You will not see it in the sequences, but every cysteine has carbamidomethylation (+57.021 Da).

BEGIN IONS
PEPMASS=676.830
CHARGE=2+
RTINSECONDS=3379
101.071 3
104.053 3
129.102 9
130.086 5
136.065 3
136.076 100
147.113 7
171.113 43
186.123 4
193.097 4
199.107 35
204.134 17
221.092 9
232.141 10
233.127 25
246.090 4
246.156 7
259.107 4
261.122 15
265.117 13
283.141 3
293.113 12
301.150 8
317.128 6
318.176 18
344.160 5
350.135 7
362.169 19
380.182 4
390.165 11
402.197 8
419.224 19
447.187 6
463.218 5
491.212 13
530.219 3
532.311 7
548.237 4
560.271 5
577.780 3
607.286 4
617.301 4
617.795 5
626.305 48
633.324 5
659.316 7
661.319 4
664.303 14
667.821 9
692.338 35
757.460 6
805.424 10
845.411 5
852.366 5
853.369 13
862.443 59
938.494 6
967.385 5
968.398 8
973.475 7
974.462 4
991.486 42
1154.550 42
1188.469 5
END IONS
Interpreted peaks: imm(Y) (136.08) | y8 (862.44) | y11^2+ (626.31) | a2 (171.11) | y9 (991.49) | y10 (1154.55) | y6 (692.34) | b2 (199.11) | int(PY-CO) (233.13) | y4 (419.22) | b3 (362.17) | y3 (318.18) | y2 (204.13) | int(PY) (261.12) | b4 (491.21) | int(YE-CO) (265.12) | int(YE) (293.11) | int(PYE) (390.17) | y7 (805.42) | p-H2O^2+ (667.82) | y1-H2O (129.10) | y4-NH3 (402.20) | y3-NH3 (301.15) | y5 (532.31) | y9-H2O (973.48) | int(YEG) (350.14) | y1 (147.11) | int(PYEG) (447.19) | y11-NH3^2+ (617.80) | y1-NH3 (130.09) | int(PYEGI) (560.27) | a4 (463.22) | y8-NH3 (845.41) | a6 (633.32) | b3-H2O (344.16) | b6 (661.32) | y9-NH3 (974.46) | y2-H2O (186.12) | b5 (548.24) | y11-H2O^2+ (617.30) | b5-H2O (530.22) | y10^2+ (577.78)
Match: TPYEGICLTNGK (0.99)
Modifications: only the fixed ones
Calculated mass: 1351.6442 Da
Share of listed intensity explained: 84%
Backbone bonds with an ion: 11 of 11
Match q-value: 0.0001
Observed mass: 1351.645 Da
Residues whose order the peaks leave open: none

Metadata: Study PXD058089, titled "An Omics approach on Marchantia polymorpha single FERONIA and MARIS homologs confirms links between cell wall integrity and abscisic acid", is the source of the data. The sample material stems from Marchantia polymorpha. The sample: run type: fraction series; material: thallus with rhizoids; pooled conditions: Tak-1, Tak-2, Mpfer-1, Mpmri-1; extract: strong cation exchange fractionation; fraction: SCX fraction 5. The peptides result from digestion with trypsin. The measurements used Q Exactive Plus as the mass spectrometer and HCD for fragmentation.